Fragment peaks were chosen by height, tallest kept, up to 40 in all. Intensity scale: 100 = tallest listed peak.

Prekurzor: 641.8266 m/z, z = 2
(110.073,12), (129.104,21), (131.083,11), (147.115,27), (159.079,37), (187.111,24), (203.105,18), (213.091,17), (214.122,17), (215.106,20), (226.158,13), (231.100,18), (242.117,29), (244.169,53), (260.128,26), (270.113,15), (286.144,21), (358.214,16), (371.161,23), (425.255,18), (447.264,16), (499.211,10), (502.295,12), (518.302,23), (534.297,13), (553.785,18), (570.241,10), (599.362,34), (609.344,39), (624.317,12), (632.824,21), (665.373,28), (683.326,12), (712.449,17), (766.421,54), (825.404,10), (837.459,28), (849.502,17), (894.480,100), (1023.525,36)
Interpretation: TGTEGATFANSVK
Probability correct: 99%
PTMs: none
Precursor error: +14.5 ppm
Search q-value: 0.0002
Source protein: Glutamine ABC transporter substrate-binding protein GlnH (BTBSAS_90038, A0A1D2L6T5)
Protein positions: 382-394
Peaks accounted for:
(110.073,12) [unassigned], (129.104,21) [y1-H2O], (131.083,11) [a2], (147.115,27) [y1], (159.079,37) [b2], (187.111,24) [internal-SV], (203.105,18) [internal-TE-CO], (213.091,17) [internal-TE-H2O], (214.122,17) [unassigned], (215.106,20) [unassigned], (226.158,13) [unassigned], (231.100,18) [internal-TE], (242.117,29) [b3-H2O], (244.169,53) [unassigned], (260.128,26) [b3], (270.113,15) [unassigned], (286.144,21) [unassigned], (358.214,16) [unassigned], (371.161,23) [b4-H2O], (425.255,18) [unassigned], (447.264,16) [y4], (499.211,10) [unassigned], (502.295,12) [unassigned], (518.302,23) [y5], (534.297,13) [unassigned], (553.785,18) [y11-H2O++], (570.241,10) [unassigned], (599.362,34) [unassigned], (609.344,39) [unassigned], (624.317,12) [unassigned], (632.824,21) [prec-H2O++], (665.373,28) [y6], (683.326,12) [unassigned], (712.449,17) [unassigned], (766.421,54) [y7], (825.404,10) [unassigned], (837.459,28) [y8], (849.502,17) [unassigned], (894.480,100) [y9], (1023.525,36) [y10]
Probably co-isolated: DVAM(+15.99)HIAAVNPK/2 at m/z 641.34, with b2 215.106, y2 244.169, b3 286.144, y3 358.214, b5 570.241, y6 599.362, b6 683.326, y7 712.449, b8 825.404, y8 849.502

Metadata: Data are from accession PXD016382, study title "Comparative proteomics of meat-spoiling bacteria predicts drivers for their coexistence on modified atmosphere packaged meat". Sample details: material: bacterial cells; medium: meat simulation medium; time: exponential growth phase. The protease used was trypsin. The mass spectrometer used was Q Exactive HF-X, with HCD as the fragmentation method.